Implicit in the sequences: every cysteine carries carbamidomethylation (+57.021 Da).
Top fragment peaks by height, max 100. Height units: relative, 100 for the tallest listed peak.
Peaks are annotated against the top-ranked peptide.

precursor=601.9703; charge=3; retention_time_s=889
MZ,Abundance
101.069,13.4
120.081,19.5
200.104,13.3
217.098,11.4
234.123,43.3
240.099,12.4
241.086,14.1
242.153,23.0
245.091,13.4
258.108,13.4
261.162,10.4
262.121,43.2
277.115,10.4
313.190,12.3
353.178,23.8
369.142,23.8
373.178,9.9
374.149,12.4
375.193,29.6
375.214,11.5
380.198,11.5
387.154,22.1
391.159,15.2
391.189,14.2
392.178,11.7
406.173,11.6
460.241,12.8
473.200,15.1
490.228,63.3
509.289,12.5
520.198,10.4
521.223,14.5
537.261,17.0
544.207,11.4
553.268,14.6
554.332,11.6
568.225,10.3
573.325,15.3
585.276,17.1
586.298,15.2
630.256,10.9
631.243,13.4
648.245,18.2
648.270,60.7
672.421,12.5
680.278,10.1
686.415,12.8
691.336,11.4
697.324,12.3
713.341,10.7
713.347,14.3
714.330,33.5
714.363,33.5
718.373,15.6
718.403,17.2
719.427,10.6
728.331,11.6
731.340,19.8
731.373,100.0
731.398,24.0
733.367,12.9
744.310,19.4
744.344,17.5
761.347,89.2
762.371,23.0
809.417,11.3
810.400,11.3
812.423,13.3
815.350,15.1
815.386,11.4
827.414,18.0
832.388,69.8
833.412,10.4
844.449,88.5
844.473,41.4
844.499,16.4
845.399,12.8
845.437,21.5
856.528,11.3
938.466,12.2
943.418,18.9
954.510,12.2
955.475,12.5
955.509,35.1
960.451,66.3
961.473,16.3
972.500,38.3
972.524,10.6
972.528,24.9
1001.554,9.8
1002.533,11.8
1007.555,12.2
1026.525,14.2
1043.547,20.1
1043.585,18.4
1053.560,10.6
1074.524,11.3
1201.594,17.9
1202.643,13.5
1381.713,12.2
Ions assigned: 261.162 = y2 +NK, 375.193 = y3 +N, 490.228 = y4 +D, 731.373 = y6 +QI, 844.449 = y7 +L, 972.500 = y8 +Q, 1043.547 = y9 +A, 845.437 = y14²⁺, 262.121 = b2 +NF, 391.159 = b3 +E, 520.198 = b4 +E, 648.270 = b5 +Q, 761.347 = b6 +I, 832.388 = b7 +A, 960.451 = b8 +Q, 1201.594 = b10 +LQ, 473.200 = y4-NH3, 586.298 = y5-NH3, 713.347 = y6-H2O, 714.330 = y6-NH3, 827.414 = y7-NH3, 954.510 = y8-H2O, 955.475 = y8-NH3, 1026.525 = y9-NH3, 245.091 = b2-NH3, 630.256 = b5-H2O, 631.243 = b5-NH3, 744.310 = b6-NH3, 815.350 = b7-NH3, 943.418 = b8-NH3, 234.123 = a2, 200.104 = int. AQ, 240.099 = int. EQ-H2O, 242.153 = int. QI, 258.108 = int. EQ, 313.190 = int. QIA, 369.142 = int. EEQ-H2O, 387.154 = int. EEQ, 120.081 = F immonium
Likeliest peptide: NFEEQIAQLQIDNNK
Confidence: confident
Formula: C77H122N22O28; Precursor error: +5.1 ppm; Share of listed intensity explained: 56%; Cleavages seen: 13 of 14; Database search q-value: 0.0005; From protein: Major antigen (A0A0K0ES28); Location: 1386-1400; Species: Strongyloides stercoralis; Order taken from the database: N14-K15

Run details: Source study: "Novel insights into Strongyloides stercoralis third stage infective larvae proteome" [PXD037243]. Sample from Strongyloides stercoralis. Recorded for this sample: material: infective third-stage larvae (iL3); time: 3 days agar plate culture; extract: RapiGest SF in TEAB lysate, tryptic digest. The peptides result from digestion with trypsin. Measurements were performed with TripleTOF 5600 as the instrument.